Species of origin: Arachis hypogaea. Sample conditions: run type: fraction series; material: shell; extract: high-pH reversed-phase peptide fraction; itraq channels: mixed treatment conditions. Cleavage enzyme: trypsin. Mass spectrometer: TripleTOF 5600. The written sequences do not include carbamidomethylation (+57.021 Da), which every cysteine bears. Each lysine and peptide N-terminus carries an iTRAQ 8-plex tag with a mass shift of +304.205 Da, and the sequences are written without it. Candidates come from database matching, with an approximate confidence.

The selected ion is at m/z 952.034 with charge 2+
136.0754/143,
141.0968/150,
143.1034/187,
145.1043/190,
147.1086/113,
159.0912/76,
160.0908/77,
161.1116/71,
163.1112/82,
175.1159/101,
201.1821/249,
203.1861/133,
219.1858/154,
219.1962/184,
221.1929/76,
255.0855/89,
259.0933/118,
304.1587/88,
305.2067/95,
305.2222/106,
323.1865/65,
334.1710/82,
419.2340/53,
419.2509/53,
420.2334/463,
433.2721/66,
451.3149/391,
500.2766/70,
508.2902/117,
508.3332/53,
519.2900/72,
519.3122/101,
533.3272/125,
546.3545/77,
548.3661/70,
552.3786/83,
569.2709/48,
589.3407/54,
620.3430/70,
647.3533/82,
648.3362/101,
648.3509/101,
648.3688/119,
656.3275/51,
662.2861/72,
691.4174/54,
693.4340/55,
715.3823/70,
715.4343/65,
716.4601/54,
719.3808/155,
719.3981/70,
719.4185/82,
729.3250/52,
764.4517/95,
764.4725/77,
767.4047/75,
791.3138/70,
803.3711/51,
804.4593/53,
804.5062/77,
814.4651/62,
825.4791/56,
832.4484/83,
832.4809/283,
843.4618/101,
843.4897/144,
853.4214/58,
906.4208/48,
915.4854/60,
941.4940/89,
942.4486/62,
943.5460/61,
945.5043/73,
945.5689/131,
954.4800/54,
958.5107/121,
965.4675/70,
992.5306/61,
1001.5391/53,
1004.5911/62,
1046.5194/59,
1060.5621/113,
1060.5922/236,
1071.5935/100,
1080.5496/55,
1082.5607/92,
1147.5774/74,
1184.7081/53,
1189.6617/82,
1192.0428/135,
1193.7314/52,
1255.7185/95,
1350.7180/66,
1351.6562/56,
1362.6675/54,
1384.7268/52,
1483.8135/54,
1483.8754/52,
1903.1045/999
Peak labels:
y1 +K	451.3149
y3 +YT	715.4343
y4 +Q	843.4897
y5 +D	958.5107
y6 +I	1071.5935
y8 +AL	1255.7185
y10 +VE	1483.8135
b1 +D	420.2334
b2 +V	519.3122
b3 +E	648.3509
b4 +A	719.3808
b5 +L	832.4809
b6 +I	945.5689
b7 +D	1060.5922
y4-H2O	825.4791
y5-NH3	941.4940
b5-H2O	814.4651
immonium Y	136.0754
Candidates, best first:
1) DVEALIDQYTK, very strong
Mods: only the fixed ones | Theoretical neutral mass: 1902.0560 Da | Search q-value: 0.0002 | Protein: Signal peptidase complex subunit 2 (Ahy_B07g087867, A0A444YD49)